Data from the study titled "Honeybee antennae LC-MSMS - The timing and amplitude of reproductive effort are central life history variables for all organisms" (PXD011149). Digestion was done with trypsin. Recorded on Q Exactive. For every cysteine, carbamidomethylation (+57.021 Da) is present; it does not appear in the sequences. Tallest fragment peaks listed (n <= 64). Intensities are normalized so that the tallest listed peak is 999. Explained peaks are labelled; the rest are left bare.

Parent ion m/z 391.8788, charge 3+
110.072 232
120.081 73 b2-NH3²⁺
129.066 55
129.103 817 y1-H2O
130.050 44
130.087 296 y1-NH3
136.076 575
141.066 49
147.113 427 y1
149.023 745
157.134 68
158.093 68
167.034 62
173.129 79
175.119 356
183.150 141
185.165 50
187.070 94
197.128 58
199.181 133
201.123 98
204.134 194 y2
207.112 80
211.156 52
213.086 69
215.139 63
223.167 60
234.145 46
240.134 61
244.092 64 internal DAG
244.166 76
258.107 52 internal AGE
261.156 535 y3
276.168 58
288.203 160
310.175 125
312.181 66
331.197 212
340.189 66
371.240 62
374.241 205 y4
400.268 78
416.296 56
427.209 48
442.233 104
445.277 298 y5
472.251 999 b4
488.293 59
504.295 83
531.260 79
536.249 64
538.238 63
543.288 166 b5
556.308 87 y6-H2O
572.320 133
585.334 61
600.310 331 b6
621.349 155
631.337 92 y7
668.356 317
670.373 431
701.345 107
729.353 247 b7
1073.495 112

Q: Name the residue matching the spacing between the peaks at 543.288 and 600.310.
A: With a residue mass of 57.021, glycine (G) matches the gap of 57.022.

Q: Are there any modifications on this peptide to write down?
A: None.

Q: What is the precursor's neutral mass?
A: 1172.615 Da, where the mass equals 3 times (m/z − 1.00728).

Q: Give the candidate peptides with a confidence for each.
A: RVTDAGEALGGK [99%]

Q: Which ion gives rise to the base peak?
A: The ion observed at m/z 472.251 is b4. It represents the first 4 residues (RVTD), charge 1+.

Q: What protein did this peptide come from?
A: Microtubule-associated protein futsch isoform X1 (LOC409051, A0A7M7L2Y3), residues 4141 to 4152.